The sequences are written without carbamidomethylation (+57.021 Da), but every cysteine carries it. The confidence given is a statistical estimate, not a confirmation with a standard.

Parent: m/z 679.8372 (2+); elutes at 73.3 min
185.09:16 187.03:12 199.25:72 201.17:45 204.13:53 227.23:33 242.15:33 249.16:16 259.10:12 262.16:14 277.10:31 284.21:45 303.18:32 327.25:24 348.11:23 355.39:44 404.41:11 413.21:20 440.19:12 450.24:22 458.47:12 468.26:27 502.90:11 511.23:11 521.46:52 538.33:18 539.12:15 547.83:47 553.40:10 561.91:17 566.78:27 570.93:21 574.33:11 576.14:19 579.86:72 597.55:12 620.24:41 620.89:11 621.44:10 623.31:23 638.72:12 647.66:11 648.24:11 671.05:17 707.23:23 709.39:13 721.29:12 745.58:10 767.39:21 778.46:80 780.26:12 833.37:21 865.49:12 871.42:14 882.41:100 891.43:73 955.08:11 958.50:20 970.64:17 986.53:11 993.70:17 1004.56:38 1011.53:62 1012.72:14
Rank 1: GEPAPSLSSRDSR
Certainty: 99%
Modified residues: none | Molecular formula: C54H91N19O22 | Theoretical neutral mass: 1357.6586 Da | Error: +0.9 ppm | Share of listed intensity explained: 19% | Bond coverage: 6 of 12 | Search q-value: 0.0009 | Organism: Mus musculus | Measured neutral mass: 1357.660 Da
Peak assignments: 187.03 is b2+, 262.16 is y2+, 284.21 is b3+, 327.25 is a4+, 355.39 is b4+, 502.90 is y9++, 538.33 is y10++, 620.24 is y5+, 671.05 is p-H2O++, 707.23 is y6+, 721.29 is b8-H2O+, 986.53 is y9-H2O+, 1004.56 is y9+

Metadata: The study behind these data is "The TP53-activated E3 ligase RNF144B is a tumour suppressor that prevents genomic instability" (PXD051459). The sample was prepared from Mus musculus. Sample details: material: oncogene-expressing (E1A, HRas G12V) mouse embryonic fibroblasts; genotype: control shRNA (Renilla); medium: DMEM with 10% FBS. Proteins were cut into peptides with trypsin. Fragmentation was carried out by HCD, with Orbitrap Eclipse as the instrument. Expect fragment mass errors of up to 0.5 m/z.